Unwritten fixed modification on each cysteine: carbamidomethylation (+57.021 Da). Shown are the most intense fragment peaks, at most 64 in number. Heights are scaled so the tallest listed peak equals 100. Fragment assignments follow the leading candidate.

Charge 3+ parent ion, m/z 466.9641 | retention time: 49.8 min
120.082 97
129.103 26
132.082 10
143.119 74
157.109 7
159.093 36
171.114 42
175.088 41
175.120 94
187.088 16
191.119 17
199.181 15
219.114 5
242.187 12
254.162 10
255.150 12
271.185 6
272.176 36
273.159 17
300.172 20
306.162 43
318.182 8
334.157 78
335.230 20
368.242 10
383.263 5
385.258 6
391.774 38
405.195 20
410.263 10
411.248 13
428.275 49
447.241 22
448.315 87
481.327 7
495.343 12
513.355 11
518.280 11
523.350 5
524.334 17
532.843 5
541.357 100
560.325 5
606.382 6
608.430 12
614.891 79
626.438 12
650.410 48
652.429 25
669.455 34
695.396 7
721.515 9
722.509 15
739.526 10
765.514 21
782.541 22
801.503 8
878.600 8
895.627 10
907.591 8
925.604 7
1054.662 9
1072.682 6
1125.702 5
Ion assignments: y(1) +R 175.120 | y(3) +PR 428.275 | y(4) +L 541.357 | y(4)++ 271.185 | y(5) +K 669.455 | y(5)++ 335.230 | y(6) +I 782.541 | y(6)++ 391.774 | y(7) +I 895.627 | y(7)++ 448.315 | y(9)++ +FW 614.891 | y(10)++ +A 650.410 | b(2) +VA 171.114 | b(3) +F 318.182 | y(1)-H2O 157.109 | y(3)-H2O 410.263 | y(3)-NH3 411.248 | y(4)-H2O 523.350 | y(4)-NH3 524.334 | y(5)-NH3 652.429 | y(6)-NH3 765.514 | y(6)-NH3++ 383.263 | y(7)-NH3 878.600 | y(8)-NH3++ 532.843 | y(9)-NH3++ 606.382 | b(3)-H2O 300.172 | a(2) 143.119 | int AF-CO 191.119 | int AF 219.114 | int IK 242.187 | int PR 254.162 | int FW-CO 306.162 | int FW 334.157 | int AFW 405.195 | int FWI 447.241 | int KLPR 495.343 | int AFWI 518.280 | int FWII 560.325 | immonium F 120.082 | immonium W 159.093
Best match: VAFWIIKLPRR 0.99
Mods: none
Molecular formula: C69H111N19O12
Monoisotopic mass: 1397.8660 Da
Intensity explained: 80%
Cleavages seen: 9 of 10
Source protein: Dickkopf-like protein 1 (DKKL1, Q9UK85)
Position in protein: 167-177
Species: Homo sapiens
Stretches of unproven order: P9-R10

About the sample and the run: Sample origin: Homo sapiens. The proteins were cleaved with trypsin. Fragmentation was carried out by HCD.